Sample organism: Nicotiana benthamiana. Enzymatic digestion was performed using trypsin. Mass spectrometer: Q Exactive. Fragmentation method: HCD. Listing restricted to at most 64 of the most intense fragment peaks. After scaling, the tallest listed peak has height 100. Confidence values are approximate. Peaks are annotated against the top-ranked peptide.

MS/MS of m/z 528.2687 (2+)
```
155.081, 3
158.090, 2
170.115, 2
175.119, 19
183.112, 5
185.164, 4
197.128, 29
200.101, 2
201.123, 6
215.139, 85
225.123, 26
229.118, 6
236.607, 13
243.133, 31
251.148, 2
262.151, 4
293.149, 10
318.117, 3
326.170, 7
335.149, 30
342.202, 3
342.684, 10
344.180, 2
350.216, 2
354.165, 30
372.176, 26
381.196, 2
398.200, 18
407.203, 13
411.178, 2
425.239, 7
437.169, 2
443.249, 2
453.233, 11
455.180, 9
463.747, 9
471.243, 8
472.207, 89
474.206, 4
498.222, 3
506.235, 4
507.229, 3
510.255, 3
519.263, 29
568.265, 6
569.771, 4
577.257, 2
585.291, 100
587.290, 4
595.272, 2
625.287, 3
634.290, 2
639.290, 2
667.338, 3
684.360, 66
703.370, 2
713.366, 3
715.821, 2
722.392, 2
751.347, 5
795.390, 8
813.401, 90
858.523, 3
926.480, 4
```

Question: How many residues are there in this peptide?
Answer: A total of 8 residues.

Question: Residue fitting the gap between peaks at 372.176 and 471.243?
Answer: Gap of 99.067 observed, consistent with residue mass 99.068 for valine (V).

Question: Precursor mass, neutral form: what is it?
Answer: Result 1054.523 Da; calc: (m/z − 1.00728) × 2.

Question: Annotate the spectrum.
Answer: y4 at 585.291 | y6 at 813.401 | y3 at 472.207 | a2 at 215.139 | y5 at 684.360 | b2 at 243.133 | y2 at 335.149 | b3-H2O at 354.165 | p-H2O 2+ at 519.263 | b2-H2O at 225.123 | b3 at 372.176 | y1 at 175.119 | y6-H2O 2+ at 398.200 | y6 2+ at 407.203 | b4-H2O at 453.233 | y4 2+ at 293.149 | y5 2+ at 342.684 | y3-NH3 at 455.180 | y7 2+ at 463.747 | y6-H2O at 795.390 | b4 at 471.243 | int EV at 229.118 | int EV-CO at 201.123 | y4-NH3 at 568.265 | y7 at 926.480 | y5-NH3 at 667.338 | int LEV at 342.202 | int IH at 251.148 | y1-NH3 at 158.090 | a4 at 443.249 | int VIH at 350.216 | int IHC(cam) at 411.178 | a3 at 344.180 | b6-H2O at 703.370

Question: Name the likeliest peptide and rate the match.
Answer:
1. ELEVIHC(cam)R | 99%

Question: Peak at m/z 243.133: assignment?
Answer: The annotation at m/z 243.133 is b2, which stands for the first 2 residues (EL), charge 1+.